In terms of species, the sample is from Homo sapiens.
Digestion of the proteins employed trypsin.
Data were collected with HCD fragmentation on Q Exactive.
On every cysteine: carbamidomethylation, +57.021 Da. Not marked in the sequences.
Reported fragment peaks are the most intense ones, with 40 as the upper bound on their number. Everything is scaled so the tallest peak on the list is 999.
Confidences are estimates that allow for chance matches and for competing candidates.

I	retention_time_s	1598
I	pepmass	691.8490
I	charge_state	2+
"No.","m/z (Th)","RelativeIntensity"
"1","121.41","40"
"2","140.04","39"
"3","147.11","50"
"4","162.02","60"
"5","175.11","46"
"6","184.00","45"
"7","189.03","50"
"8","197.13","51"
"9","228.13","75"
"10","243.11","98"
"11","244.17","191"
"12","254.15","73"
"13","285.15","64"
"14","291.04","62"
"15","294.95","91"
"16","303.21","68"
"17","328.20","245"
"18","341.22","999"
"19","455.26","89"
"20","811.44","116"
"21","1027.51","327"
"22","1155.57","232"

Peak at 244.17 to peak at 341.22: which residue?
The match is proline (P): gap 97.05, residue mass 97.05.

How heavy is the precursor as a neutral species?
1381.683 Da, calculated as (m/z − 1.00728) × 2.

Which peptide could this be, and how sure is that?
1. GGIGASENLENPPK (prob. 0.99)

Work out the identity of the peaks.
147.11 (y1), 228.13 (b3), 244.17 (y2), 285.15 (b4), 341.22 (y3), 455.26 (y4), 811.44 (y7), 1027.51 (y9), 1155.57 (y11)

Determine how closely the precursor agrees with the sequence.
Calculated m/z: 691.8492; error: -0.2 ppm.

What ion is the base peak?
m/z 341.22 is labelled y3, which refers to the last 3 residues (PPK), charge 1+.